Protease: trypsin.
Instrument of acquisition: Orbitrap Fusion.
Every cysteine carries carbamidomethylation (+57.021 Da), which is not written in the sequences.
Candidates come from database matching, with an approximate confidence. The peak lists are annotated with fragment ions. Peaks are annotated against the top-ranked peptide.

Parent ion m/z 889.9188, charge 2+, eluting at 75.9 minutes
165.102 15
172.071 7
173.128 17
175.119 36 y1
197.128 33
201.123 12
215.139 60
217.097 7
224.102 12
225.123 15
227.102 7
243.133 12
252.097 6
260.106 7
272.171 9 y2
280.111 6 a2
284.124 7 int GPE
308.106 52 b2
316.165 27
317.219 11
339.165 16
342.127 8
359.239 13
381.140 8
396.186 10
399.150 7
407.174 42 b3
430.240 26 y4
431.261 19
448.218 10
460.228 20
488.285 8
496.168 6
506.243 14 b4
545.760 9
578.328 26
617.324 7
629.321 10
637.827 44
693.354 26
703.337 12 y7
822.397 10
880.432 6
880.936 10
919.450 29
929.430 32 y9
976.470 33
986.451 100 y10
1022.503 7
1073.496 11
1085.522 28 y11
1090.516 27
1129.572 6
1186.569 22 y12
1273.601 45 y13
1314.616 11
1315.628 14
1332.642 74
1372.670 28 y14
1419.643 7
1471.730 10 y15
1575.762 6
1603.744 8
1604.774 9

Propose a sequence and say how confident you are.
FCVVSTVGPEGTDASPR (confidence 0.99)
Probably mixed in: SLTSDQMELREEAIR, charge 2, m/z 889.44; its peaks: b2 201.12, y3 359.24, y4 488.29, y5 617.32, b12 1419.64